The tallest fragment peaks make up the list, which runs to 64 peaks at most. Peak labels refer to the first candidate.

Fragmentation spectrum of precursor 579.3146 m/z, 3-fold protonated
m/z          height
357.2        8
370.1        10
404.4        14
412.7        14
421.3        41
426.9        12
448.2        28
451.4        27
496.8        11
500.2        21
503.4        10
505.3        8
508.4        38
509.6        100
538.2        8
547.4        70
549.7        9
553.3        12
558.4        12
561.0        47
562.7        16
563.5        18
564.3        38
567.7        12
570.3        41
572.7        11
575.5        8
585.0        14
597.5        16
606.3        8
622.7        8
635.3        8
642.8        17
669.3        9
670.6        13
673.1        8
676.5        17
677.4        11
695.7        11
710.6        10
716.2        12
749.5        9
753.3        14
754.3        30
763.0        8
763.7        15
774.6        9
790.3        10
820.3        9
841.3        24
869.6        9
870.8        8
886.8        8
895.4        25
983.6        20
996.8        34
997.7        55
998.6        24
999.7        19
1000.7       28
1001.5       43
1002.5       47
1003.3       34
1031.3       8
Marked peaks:
mz,ion
841.3,y8
421.3,y8²⁺
642.8,y12²⁺
895.4,b5
496.8,b6²⁺ +P
553.3,a2
Candidate sequences:
* [+304.2071]-FEENAPAQSIGIR 0.90
Modified residues: a TMTpro tag on the N-terminus
Calculated monoisotopic mass: 1734.9225 Da
Mass error: -0.3 ppm
Explained intensity: 10%
From protein: [F-actin]-monooxygenase MICAL3 (MICAL3, Q7RTP6)
Protein's organism: Homo sapiens
Order not shown by the fragments: E2-A5, A7-R13

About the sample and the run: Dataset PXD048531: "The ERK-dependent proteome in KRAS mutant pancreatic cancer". Taxonomy: Homo sapiens. Conditions of this sample: material: cultured cells; health: pancreatic ductal adenocarcinoma (KRAS mutant); extract: total peptides (global proteome); multiplexed conditions: SCH772984 1 uM vs vehicle (DMSO), 1 h and 24 h; fraction: 16. Peptides were produced with trypsin as the protease. Fragmentation by CID; spectra measured on Orbitrap Fusion Lumos. Fragments were measured at unit resolution, so match them within 0.5 m/z.